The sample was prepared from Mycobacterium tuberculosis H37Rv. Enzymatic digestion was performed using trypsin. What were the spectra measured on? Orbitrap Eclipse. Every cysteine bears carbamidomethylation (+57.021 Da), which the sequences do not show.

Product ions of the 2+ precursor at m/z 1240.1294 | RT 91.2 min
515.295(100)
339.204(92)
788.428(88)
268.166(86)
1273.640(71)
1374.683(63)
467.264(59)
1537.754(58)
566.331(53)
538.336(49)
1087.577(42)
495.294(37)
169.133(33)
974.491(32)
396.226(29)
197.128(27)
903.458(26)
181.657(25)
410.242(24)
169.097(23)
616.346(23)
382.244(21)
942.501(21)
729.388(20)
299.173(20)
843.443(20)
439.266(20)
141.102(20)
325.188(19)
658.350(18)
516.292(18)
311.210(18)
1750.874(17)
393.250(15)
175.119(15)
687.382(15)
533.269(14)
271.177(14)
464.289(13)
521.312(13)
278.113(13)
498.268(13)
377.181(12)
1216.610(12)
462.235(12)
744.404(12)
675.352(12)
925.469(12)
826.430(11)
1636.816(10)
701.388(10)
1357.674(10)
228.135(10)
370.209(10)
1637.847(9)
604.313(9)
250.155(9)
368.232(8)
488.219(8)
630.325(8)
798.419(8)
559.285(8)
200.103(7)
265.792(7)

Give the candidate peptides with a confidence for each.
* APVAAGVYNVYTGELADTATPTAAR: secure, 99%

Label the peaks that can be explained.
141.102 a2
169.097 b2
169.133 PV-CO internal
175.119 y1
197.128 PV internal
200.103 AAG internal
228.135 AGV internal
250.155 b3-H2O
268.166 b3
278.113 YN internal
299.173 VAAG internal
311.210 a4
339.204 b4
377.181 VYN internal
382.244 a5
396.226 PVAAG internal
410.242 b5
439.266 a6
467.264 b6
495.294 PVAAGV internal
498.268 y5-NH3
515.295 y5
538.336 a7
566.331 b7
616.346 y6
687.382 y7
729.388 b8
788.428 y8
843.443 b9
903.458 y9
925.469 b10-NH3
942.501 b10
974.491 y10
1087.577 y11
1216.610 y12
1273.640 y13
1357.674 y14-NH3
1374.683 y14
1537.754 y15
1636.816 y16
1750.874 y17

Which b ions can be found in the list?
b2, b3, b4, b5, b6, b7, b8, b9 and b10.